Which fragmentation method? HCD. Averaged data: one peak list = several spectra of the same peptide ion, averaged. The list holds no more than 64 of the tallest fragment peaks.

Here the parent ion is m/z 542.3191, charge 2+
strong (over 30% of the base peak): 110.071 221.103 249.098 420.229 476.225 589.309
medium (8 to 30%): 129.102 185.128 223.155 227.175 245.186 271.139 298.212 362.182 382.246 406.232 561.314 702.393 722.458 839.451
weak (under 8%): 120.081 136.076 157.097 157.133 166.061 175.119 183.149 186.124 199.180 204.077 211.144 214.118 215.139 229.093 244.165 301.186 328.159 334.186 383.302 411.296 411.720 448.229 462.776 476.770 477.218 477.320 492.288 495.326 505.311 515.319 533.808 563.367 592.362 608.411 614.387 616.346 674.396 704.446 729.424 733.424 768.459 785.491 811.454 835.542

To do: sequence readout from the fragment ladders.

At charge 2+, a precursor m/z of 542.3191 gives a neutral mass of 1082.624 Da.

Reading from the C-terminal end, the y series starts at water plus a proton (19.018):
y2 245.186: +226.168 = possibly L/I + L/I
y3 382.246: +137.060 = H
y4 495.326: +113.080 = L/I
y5 608.411: +113.085 = L/I
y6 722.458: +114.047 = N
y7 835.542: +113.084 = L/I
Beyond the last y ion, up to the whole peptide (MH+): 248.09 = a gap consistent with M(+15.99) + T

b ions read from the N-terminal end; the starting point is a proton (1.007):
b2 249.098: +248.091 = a gap consistent with M(+15.99) + T
b3 362.182: +113.084 = L/I
b4 476.225: +114.043 = N
b5 589.309: +113.084 = L/I
b6 702.393: +113.084 = L/I
b7 839.451: +137.058 = H
Step from the final b ion to the whole peptide (MH+ - H2O): 226.17 = possibly L/I + L/I

What the steps support is [248.091]LNLLH[226.168]; they leave the rest open. I and L are not distinguished.

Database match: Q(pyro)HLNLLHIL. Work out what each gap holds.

- Q(pyro)H: calculated 248.091, observed 248.091
- IL: calculated 226.168, observed 226.168
Peptide mass: 1082.624 Da (calculated).

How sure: 99%
Fragment matches: 249.098 (b2), 110.071 (immonium H), 589.309 (b5), 420.229 (b7²⁺), 221.103 (a2), 476.225 (b4), 702.393 (b6), 382.246 (y3), 362.182 (b3), 245.186 (y2), 839.451 (b7), 227.175 (y2-H2O), 561.314 (a5), 722.458 (y6), 674.396 (a6), 835.542 (y7), 411.720 (b7-NH3²⁺), 495.326 (y4), 448.229 (a4), 811.454 (a7), 334.186 (a3), 608.411 (y5), 476.770 (b8²⁺), 533.808 (precursor-NH3²⁺), 477.320 (y4-H2O)